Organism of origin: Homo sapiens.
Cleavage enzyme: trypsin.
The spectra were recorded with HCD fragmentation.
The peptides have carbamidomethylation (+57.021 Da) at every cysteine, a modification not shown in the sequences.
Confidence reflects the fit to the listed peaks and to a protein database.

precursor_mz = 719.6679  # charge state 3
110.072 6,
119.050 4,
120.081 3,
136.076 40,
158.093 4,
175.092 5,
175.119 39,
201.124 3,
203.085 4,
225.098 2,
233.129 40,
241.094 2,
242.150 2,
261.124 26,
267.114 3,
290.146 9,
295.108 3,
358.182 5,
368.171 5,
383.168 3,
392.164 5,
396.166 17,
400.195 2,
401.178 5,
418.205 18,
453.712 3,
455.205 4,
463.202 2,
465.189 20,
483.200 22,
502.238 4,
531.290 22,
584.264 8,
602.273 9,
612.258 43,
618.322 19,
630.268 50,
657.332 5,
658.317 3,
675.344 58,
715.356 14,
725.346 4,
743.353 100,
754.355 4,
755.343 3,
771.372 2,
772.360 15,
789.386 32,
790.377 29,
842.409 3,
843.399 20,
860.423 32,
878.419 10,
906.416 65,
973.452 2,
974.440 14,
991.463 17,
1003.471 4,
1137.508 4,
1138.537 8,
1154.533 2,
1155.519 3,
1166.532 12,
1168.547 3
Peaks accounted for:
175.119  y1
290.146  y2
418.205  y3
531.290  y4
618.322  y5
675.344  y6
789.386  y7
860.423  y8
991.463  y9
1154.533  y10
396.166  b3
483.200  b4
630.268  b5
743.353  b6
906.416  b7
453.712  b7^2
1003.471  b8
502.238  b8^2
1166.532  b9
158.093  y1-NH3
400.195  y3-H2O
401.178  y3-NH3
657.332  y6-H2O
658.317  y6-NH3
771.372  y7-H2O
772.360  y7-NH3
842.409  y8-H2O
843.399  y8-NH3
973.452  y9-H2O
974.440  y9-NH3
1137.508  y10-NH3
465.189  b4-H2O
612.258  b5-H2O
725.346  b6-H2O
368.171  a3
455.205  a4
602.273  a5
715.356  a6
878.419  a7
1138.537  a9
175.092  internal MA-CO
201.124  internal SL
203.085  internal MA
225.098  internal HS
233.129  internal YP-CO
242.150  internal LQ
261.124  internal YP
392.164  internal PYM
463.202  internal PYMA
110.072  imm H
120.081  imm F
136.076  imm Y
Putative peptide: (-17.03)-QFHSFIYPYMANGSLQDR
Chance of being right: 0.99
Not ruled out: nothing close
Mods: cyclisation to pyroglutamate on the N-terminus
Formula: C99H137N25O28S
Calculated monoisotopic mass: 2155.9786 Da
Matched intensity: 92%
Bond coverage: 15 of 17
Order not shown by the fragments: Q1-H3